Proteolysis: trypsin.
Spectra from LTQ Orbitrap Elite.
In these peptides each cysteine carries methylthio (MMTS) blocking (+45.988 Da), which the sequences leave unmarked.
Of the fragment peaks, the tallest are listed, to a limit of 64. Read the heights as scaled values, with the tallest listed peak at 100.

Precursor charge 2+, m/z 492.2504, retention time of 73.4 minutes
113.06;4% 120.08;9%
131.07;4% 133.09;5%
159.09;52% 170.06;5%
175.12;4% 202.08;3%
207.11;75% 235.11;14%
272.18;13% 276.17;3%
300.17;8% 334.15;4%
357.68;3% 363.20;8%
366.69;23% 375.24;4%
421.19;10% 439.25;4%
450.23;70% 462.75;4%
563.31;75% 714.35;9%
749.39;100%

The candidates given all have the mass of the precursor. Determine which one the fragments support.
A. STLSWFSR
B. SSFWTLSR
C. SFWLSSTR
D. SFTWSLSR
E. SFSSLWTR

C, SFWLSSTR. In terms of matched b and y ions, the counts are 1 for A, 2 for B, 8 for C, 4 for D and 4 for E.

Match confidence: almost certain, 99%
Explained peaks:
imm. F	120.08
imm. W	159.09
y1	175.12
a2	207.11
b2	235.11
int(WL-CO)	272.18
y2	276.17
int(WL)	300.17
int(FW)	334.15
y3	363.20
y6-NH3++	366.69
b3	421.19
y4	450.23
y5	563.31
y6	749.39